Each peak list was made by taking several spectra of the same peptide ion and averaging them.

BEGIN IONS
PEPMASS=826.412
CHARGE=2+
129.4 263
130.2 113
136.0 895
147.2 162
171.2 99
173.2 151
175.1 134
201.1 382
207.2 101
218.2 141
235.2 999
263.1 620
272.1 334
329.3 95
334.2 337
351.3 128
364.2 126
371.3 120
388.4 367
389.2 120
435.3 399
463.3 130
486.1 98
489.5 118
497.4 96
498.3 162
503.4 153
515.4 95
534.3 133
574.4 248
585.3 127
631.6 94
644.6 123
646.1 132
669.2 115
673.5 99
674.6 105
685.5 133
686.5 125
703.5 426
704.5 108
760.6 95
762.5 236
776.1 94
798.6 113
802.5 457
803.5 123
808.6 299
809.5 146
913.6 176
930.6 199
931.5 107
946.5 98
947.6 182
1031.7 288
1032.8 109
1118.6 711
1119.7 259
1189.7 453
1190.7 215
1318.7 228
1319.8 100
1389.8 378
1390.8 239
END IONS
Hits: {"VYAEASTQVEADGLAK": "99%"}
Residues the ladder does not order: V1-Y2, G13-L14
Marked peaks: {"147.2": "y1 +K", "218.2": "y2 +A", "388.4": "y4 +GL", "503.4": "y5 +D", "574.4": "y6 +A", "703.5": "y7 +E", "802.5": "y8 +V", "930.6": "y9 +Q", "1031.7": "y10 +T", "1118.6": "y11 +S", "1189.7": "y12 +A", "1318.7": "y13 +E", "1389.8": "y14 +A", "263.1": "b2 +VY", "334.2": "b3 +A", "463.3": "b4 +E", "534.3": "b5 +A", "371.3": "y4-NH3", "685.5": "y7-H2O", "913.6": "y9-NH3", "235.2": "a2", "435.3": "a4", "136.0": "imm(Y)", "389.2": "y4+i", "803.5": "y8+i", "931.5": "y9+i", "1032.8": "y10+i", "1119.7": "y11+i", "1190.7": "y12+i", "1319.8": "y13+i", "1390.8": "y14+i"}

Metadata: Species sampled: Zea mays. Fragmentation type: HCD. The fragment scans are low resolution (about ±0.5 m/z).